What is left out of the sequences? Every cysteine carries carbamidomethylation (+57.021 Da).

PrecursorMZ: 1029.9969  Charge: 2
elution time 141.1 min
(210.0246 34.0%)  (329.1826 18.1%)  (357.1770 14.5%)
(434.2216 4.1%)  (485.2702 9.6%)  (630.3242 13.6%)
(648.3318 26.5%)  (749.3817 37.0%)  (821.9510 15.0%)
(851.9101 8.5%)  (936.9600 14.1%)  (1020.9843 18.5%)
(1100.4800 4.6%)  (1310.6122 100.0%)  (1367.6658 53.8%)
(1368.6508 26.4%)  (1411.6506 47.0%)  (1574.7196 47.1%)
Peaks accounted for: 1310.6122: y12; 1574.7196: y14; 1411.6506: y13; 749.3817: b7; 648.3318: b6; 1020.9843: p-18^2; 329.1826: a4; 357.1770: b4; 936.9600: y17^2; 630.3242: b6-18; 485.2702: b5; 851.9101: y15^2; 1100.4800: y10; 434.2216: y4
Peptide call: AN[+0.9840]GLKYTPITFDTSDESAK (90%)
Modifications: deamidation on N2 | Formula: C90H139N21O34 | Taxon: Pseudomonas putida | Order taken from the database: A1-N2, G3-L4, P8-I9, T10-D15, E16-K19

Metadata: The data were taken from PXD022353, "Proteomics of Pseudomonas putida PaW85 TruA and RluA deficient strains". Sample: Pseudomonas putida KT2440. Sample details: strain: PaW85 (KT2440 isogenic); material: whole cells; genotype: truA deletion; medium: M9 glucose + casamino acids; time: mid-log phase. Enzyme: trypsin. The experiment used LTQ Orbitrap XL as its mass spectrometer.